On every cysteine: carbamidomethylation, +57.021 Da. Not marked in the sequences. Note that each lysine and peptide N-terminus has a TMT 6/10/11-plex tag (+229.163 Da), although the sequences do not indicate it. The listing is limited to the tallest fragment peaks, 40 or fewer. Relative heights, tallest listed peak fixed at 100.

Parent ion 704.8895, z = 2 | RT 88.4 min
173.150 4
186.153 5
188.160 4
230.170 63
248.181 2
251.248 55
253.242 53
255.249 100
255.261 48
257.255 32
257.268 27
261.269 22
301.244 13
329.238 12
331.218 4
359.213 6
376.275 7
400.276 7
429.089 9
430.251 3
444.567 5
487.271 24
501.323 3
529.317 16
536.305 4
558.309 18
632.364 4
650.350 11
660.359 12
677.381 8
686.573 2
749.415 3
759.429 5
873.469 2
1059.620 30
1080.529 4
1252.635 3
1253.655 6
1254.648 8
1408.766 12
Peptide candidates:
- VAEMVNCK (90%)
PTMs: only the fixed ones | Theoretical neutral mass: 1407.7620 Da | Mass error: +1.7 ppm | Matched intensity: 27% | Backbone bonds with an ion: 7 of 7 | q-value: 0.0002 | Order not shown by the fragments: none
Fragment matches: [(230.170, "cleaved tag"), (301.244, "a1+"), (329.238, "b1+"), (376.275, "y1+"), (400.276, "b2+"), (501.323, "a3+"), (529.317, "b3+"), (536.305, "y2+"), (632.364, "a4+"), (650.350, "y3+"), (660.359, "b4+"), (749.415, "y4+"), (759.429, "b5+"), (873.469, "b6+"), (1080.529, "y7+"), (1408.766, "parent+")]

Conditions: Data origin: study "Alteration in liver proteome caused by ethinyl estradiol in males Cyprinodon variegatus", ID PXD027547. The sample was obtained from Cyprinodon variegatus. Experimental condition: run type: fraction series; material: liver; sex: male; TMT mix: 5 ethinyl estradiol 100 ng/L pools and 5 solvent control (DMSO) pools; time: 7 days exposure. Peptides were produced with trypsin as the protease. These spectra were measured on LTQ Orbitrap Elite.